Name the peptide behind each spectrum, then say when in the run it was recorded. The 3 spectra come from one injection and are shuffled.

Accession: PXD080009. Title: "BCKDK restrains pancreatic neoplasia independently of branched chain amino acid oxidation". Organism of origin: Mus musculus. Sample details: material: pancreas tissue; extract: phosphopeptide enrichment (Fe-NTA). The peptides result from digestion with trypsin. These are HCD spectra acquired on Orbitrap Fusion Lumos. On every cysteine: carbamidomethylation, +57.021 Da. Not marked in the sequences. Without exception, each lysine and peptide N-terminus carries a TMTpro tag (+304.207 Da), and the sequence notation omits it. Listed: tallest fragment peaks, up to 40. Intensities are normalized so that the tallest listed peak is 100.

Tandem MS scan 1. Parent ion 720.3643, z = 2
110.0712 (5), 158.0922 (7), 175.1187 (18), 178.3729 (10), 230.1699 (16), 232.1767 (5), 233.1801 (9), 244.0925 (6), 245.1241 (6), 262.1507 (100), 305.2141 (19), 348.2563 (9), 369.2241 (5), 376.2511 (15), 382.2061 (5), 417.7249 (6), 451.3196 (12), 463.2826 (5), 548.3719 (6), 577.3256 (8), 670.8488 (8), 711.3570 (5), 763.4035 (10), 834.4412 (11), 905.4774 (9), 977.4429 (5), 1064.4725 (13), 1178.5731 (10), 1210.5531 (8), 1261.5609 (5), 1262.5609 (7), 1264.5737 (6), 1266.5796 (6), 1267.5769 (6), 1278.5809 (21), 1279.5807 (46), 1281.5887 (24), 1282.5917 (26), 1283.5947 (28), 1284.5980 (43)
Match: ASGGWAAASDSR (0.99)
Peak labels: 158.0922 -> y1-NH3, 175.1187 -> y1, 245.1241 -> y2-NH3, 262.1507 -> y2, 305.2141 -> cleaved tag, 348.2563 -> a1, 376.2511 -> b1, 463.2826 -> b2, 577.3256 -> b4, 711.3570 -> parent-H2O++, 763.4035 -> b5, 834.4412 -> b6, 905.4774 -> b7, 977.4429 -> y10, 1064.4725 -> y11, 1178.5731 -> b10
Retention time: 54.5 min

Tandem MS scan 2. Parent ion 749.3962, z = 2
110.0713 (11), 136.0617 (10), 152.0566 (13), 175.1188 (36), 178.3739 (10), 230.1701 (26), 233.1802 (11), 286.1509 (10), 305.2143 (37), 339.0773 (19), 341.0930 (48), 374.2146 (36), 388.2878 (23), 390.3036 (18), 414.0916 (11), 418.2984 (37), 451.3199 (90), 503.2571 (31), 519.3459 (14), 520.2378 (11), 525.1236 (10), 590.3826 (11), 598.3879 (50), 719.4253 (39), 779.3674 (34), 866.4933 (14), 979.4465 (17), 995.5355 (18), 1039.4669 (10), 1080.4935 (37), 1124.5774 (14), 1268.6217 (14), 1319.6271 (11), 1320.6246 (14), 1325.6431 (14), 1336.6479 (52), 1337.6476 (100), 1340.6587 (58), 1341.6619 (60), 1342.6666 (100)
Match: LTAEFEEAQR (0.99)
Peak labels: 175.1188 -> y1, 286.1509 -> y2-NH3, 305.2143 -> cleaved tag, 374.2146 -> y3, 390.3036 -> a1, 418.2984 -> b1, 503.2571 -> y4, 519.3459 -> b2, 590.3826 -> b3, 719.4253 -> b4, 779.3674 -> y6, 866.4933 -> b5, 979.4465 -> y8, 995.5355 -> b6, 1080.4935 -> y9, 1124.5774 -> b7
Retention time: 86.8 min

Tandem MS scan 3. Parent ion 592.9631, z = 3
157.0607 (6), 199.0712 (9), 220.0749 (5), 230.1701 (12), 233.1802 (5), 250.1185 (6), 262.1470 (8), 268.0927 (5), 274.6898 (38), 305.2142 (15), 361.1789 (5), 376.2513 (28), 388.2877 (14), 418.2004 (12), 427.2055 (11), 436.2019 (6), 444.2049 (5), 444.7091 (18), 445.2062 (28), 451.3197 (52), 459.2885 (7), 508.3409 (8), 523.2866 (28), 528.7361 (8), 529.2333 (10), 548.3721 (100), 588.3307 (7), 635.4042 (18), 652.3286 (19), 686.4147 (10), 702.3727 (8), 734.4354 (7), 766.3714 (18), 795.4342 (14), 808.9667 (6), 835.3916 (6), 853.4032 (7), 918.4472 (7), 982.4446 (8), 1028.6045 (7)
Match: AM[Oxidation]ENSECSPK (0.99)
Peak labels: 274.6898 -> y2++, 305.2142 -> cleaved tag, 376.2513 -> b1, 451.3197 -> y1, 459.2885 -> b2-CH4SO, 523.2866 -> b2, 548.3721 -> y2, 588.3307 -> b3-CH4SO, 635.4042 -> y3, 652.3286 -> b3, 702.3727 -> b4-CH4SO, 766.3714 -> b4, 795.4342 -> y4, 835.3916 -> b5-H2O, 853.4032 -> b5, 918.4472 -> b6-CH4SO, 982.4446 -> b6
Retention time: 40.4 min